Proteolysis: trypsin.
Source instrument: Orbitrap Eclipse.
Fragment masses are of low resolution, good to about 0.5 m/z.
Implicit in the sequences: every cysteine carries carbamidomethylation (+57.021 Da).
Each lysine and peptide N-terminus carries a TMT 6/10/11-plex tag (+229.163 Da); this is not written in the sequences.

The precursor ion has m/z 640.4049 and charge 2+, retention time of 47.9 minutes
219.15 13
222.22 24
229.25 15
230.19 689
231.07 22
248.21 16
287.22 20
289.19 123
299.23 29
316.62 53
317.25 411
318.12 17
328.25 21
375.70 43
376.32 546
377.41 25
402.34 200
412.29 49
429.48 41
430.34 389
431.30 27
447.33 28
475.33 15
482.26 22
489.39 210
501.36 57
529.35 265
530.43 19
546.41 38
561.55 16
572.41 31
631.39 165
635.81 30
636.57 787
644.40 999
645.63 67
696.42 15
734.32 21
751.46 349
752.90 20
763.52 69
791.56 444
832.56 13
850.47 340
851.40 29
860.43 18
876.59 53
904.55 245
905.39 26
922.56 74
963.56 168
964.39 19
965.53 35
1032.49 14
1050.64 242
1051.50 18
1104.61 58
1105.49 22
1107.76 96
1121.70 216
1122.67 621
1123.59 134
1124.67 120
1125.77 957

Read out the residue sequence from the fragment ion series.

A neutral mass of 1278.795 Da follows from the precursor at m/z 640.4049 with charge 2+.

Stepping through the y ions from the C-terminus, beginning from water plus a proton (19.018):
y1 376.32: +357.30 = K(+229.16)
y2 489.39: +113.07 = L/I
y3 636.57: +147.18 = F
y4 751.46: +114.89 = D
y5 850.47: +99.01 = V
y6 963.56: +113.09 = L/I
Last y -> MH+ (whole peptide): 316.24 = S with the terminal +229.16

b series, read from the N-terminus, starting from a proton (1.007):
b1 317.25: +316.24 = S with the terminal +229.16
b2 430.34: +113.09 = L/I
b3 529.35: +99.01 = V
b4 644.40: +115.05 = D
b5 791.56: +147.16 = F
b6 904.55: +112.99 = L/I
Remainder from the last b ion to MH+ minus water: 357.24 = K(+229.16)

The matched peptide reads SIVDFIK and has a calculated mass of 1278.795 Da. Caveat: nothing in these steps tells L from I.

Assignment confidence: 99%
Peak assignments: 289.19 (a1); 317.25 (b1); 376.32 (y1); 377.41 (y1+i); 402.34 (a2); 412.29 (b2-H2O); 430.34 (b2); 431.30 (b2+i); 482.26 (y6^2); 489.39 (y2); 501.36 (a3); 529.35 (b3); 530.43 (b3+i); 631.39 (precursor-H2O^2); 636.57 (y3); 644.40 (b4); 751.46 (y4); 763.52 (a5); 791.56 (b5); 832.56 (y5-H2O); 850.47 (y5); 851.40 (y5+i); 876.59 (a6); 904.55 (b6); 905.39 (b6+i); 963.56 (y6); 964.39 (y6+i)